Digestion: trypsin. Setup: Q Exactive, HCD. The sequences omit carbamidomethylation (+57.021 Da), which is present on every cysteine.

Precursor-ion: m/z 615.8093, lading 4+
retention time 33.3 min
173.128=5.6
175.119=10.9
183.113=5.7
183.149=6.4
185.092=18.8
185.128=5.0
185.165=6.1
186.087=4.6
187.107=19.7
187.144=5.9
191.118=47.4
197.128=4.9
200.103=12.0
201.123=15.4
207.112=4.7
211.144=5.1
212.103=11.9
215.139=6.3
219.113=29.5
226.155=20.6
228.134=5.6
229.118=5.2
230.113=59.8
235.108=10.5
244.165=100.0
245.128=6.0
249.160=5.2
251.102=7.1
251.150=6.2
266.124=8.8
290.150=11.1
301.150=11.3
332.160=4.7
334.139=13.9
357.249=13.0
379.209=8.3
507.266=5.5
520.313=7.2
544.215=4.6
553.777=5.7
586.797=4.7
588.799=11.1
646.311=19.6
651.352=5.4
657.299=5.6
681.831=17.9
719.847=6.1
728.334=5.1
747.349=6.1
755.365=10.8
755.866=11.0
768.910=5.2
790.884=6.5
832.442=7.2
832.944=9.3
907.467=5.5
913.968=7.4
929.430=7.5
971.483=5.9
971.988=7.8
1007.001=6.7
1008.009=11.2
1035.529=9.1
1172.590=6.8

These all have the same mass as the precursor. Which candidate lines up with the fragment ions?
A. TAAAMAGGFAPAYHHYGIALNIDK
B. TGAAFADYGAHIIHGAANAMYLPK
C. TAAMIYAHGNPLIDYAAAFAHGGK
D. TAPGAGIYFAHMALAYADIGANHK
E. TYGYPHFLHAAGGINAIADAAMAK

The answer is B, TGAAFADYGAHIIHGAANAMYLPK. The counts of b and y ions that match are 1 for A, 14 for B, 0 for C, 2 for D and 0 for E.

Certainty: 0.99
Peak annotations: 200.103 -> int GAA, 212.103 -> b3-H2O, 226.155 -> y2-H2O, 230.113 -> b3, 244.165 -> y2, 266.124 -> int GAH, 290.150 -> int AAF, 301.150 -> b4, 334.139 -> int FAD, 357.249 -> y3, 379.209 -> int GAHI, 520.313 -> y4, 586.797 -> y11^2+, 651.352 -> y5, 832.442 -> y16^2+, 832.944 -> y16^2+ isotope, 907.467 -> y8, 913.968 -> y17^2+, 971.483 -> y18^2+, 971.988 -> y18^2+ isotope, 1007.001 -> y19^2+, 1035.529 -> y10, 1172.590 -> y11